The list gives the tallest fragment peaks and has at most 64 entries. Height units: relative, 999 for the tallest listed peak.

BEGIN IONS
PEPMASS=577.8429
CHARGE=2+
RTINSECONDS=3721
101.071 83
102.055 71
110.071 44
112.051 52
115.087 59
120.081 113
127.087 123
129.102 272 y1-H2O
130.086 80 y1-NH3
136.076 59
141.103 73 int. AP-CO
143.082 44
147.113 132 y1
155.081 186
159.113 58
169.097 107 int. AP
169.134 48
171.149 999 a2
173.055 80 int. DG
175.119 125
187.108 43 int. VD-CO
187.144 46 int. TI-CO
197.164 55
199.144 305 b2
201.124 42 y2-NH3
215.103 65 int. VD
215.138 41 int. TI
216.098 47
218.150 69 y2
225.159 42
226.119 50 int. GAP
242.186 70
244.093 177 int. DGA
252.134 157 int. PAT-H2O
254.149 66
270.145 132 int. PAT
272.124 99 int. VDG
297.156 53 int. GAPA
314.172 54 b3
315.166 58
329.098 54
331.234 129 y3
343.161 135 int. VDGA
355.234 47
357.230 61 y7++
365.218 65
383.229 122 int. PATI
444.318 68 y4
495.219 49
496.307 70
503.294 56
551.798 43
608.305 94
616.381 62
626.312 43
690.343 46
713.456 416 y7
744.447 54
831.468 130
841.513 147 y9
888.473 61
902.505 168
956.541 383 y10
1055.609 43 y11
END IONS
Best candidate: VVDGAPATILAK
Confidence in the match: secure, 99%
Close rivals: none in contention
Modifications: none; Molecular formula: C52H91N13O16; Theoretical neutral mass: 1153.6707 Da; Precursor error: +0.5 ppm; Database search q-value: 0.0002; From protein: Cysteine synthase (D9Q98_000179, A0A9D4TYX6); Residues: 38-49; Species: Chlorella vulgaris; Order taken from the database: G4-A5, P6-T8
Probably co-isolated: GPVASQLAGLSR, charge 2, m/z 578.33; its peaks: b2 155.081, y1 175.119, b3 254.149, y5 503.294, y6 616.381, y8 831.468, y9 902.505

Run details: The sample comes from Chlorella vulgaris. Experimental condition: material: whole cells; treatment: spark discharge; extract: pellet; time: directly processed. Protease used: trypsin. Fragmentation: HCD; instrument: Q Exactive.